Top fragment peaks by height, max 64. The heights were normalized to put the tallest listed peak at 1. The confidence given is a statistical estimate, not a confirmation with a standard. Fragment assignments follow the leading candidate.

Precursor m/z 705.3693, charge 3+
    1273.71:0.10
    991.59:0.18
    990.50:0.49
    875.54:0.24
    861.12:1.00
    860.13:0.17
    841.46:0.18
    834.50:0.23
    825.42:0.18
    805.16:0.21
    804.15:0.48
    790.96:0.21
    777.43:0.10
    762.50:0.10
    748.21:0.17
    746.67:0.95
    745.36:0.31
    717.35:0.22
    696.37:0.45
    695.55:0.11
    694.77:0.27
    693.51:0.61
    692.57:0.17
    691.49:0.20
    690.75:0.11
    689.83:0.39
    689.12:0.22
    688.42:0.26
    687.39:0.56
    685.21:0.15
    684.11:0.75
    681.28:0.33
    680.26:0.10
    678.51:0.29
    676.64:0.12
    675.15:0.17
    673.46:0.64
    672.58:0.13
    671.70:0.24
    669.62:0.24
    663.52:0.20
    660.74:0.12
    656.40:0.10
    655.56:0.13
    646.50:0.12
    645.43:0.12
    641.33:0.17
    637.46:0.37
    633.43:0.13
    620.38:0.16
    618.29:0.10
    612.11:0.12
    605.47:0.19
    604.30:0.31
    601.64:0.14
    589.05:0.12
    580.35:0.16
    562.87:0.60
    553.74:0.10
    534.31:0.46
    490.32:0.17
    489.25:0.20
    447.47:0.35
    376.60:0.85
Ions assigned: y2 +AK[TMT6plex] at 447.47, y3 +S at 534.31, y4 +F at 681.28, y5 +C[Carbamidomethyl] at 841.46, y8 2+ +PDA at 562.87, y9 2+ +D at 620.38, b4 at 762.50, b5 +I at 875.54, b6 +D at 990.50, b9 +PDA at 1273.71, b9 2+ at 637.46, b10 2+ +C[Carbamidomethyl] at 717.35, b11 2+ +F at 790.96, b12 2+ +S at 834.50, b4-NH3 at 745.36, b12-H2O 2+ at 825.42, b13-H2O 2+ at 861.12, b6 13C at 991.59
Interpretation: [TMT6plex]-AK[Acetyl]YQIDPDAC[Carbamidomethyl]FSAK[TMT6plex] [99%]
Elemental formula: C89[13C]8H150N20[15N]2O28S
Precursor mass error: -2.8 ppm
Matched intensity: 33%
Backbone bonds with an ion: 7 of 13
Protein match: Non-selective voltage-gated ion channel VDAC1 (VDAC1, P21796)
Position in protein: 223-236
Organism: Homo sapiens
Observed mass: 2113.086 Da

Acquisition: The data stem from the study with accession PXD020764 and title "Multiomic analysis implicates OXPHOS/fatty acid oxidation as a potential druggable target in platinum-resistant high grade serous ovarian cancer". Taxonomy: Homo sapiens. Cell lysates digested, acetyl-lysine peptides enriched with an antibody, TMT-10plex labelled with a pooled bridge channel, analysed by LC-MS/MS on an Orbitrap Fusion. Sample details: material: cells; health: high grade serous ovarian cancer; extract: acetyl-lysine peptide enrichment (acetylome); multiplexed conditions: cell line pairs (platinum-sensitive and resistant), carboplatin 8 h, 24 h or vehicle, plus bridge channel. Peptides were produced with trypsin as the protease. For these measurements the instrument was Orbitrap Fusion and fragmentation was done by CID. MS2 resolution: low (0.5 m/z tolerance).